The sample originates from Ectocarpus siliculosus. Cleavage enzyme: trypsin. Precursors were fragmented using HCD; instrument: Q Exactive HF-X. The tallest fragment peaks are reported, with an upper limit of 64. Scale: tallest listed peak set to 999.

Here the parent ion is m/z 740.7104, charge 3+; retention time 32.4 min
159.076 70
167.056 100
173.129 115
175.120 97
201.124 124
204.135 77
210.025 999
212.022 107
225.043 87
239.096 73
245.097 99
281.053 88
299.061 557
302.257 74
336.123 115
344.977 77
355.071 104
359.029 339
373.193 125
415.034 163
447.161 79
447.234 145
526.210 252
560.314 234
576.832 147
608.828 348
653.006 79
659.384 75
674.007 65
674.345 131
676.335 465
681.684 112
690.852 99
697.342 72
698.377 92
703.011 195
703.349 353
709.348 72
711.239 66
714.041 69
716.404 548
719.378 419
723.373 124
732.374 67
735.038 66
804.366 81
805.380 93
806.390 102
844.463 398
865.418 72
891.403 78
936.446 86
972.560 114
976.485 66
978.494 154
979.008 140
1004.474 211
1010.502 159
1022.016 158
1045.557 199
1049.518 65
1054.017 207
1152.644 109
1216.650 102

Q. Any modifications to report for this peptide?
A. Yes; oxidation on M12.

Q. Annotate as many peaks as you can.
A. y(1) at 175.120; y(4) at 447.234; y(5) at 560.314; y(6) at 659.384; y(7) at 716.404; y(8) at 844.463; y(9) at 972.560; y(11) at 1216.650; y(11)^2+ at 608.828; y(19)^2+ at 1010.502; y(19)^3+ at 674.007; y(20)^2+ at 1054.017; b(2) at 201.124; b(10) at 1004.474; y(11)-CH4SO at 1152.644; y(11)-CH4SO^2+ at 576.832; a(2) at 173.129; a(10) at 976.485; p-CH4SO^3+ at 719.378; p-NH3^3+ at 735.038; int PM[Oxidation]K at 373.193; y(19)^3+ M+1 at 674.345

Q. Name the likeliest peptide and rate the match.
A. ISGGNDKQGFPM[Oxidation]KQGVLSANR (0.99)